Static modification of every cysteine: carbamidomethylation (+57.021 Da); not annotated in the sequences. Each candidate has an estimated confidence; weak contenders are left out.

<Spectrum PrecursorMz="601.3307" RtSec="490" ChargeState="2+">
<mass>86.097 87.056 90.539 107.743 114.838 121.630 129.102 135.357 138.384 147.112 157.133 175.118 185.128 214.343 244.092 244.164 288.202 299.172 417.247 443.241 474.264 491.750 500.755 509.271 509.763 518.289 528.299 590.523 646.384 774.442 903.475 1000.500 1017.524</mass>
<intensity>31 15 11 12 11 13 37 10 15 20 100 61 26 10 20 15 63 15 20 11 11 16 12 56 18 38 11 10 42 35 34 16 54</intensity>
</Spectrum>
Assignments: 175.118 y(1) +R, 288.202 y(2) +I, 417.247 y(3) +E, 518.289 y(4) +T, 646.384 y(5) +K, 774.442 y(6) +Q, 903.475 y(7) +E, 1017.524 y(8) +N, 509.271 y(8)^2, 185.128 b(2) +AL, 299.172 b(3) +N, 443.241 y(7)-H2O^2, 1000.500 y(8)-NH3, 500.755 y(8)-NH3^2, 157.133 a(2), 244.092 internal-NE, 86.097 immonium L/I, 87.056 immonium N
Proposed peptide: ALNEQKTEIR
ID confidence: high, 99%
Other possibilities: none close
Calculated monoisotopic mass: 1200.6463 Da; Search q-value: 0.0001; From protein: Glucose-6-phosphate 1-dehydrogenase (ASPBRDRAFT_37954, A0A1L9UVB2); Precursor neutral mass: 1200.647 Da

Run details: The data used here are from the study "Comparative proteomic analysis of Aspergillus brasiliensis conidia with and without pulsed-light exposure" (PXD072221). The sample comes from Aspergillus brasiliensis CBS 101740. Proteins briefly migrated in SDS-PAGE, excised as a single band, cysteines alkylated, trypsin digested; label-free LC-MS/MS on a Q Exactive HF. Sample conditions: strain: CBS 101740; material: conidia; treatment: pulsed light; dose: 1.24 J/cm2. The digesting enzyme was trypsin. Instrument: Q Exactive HF.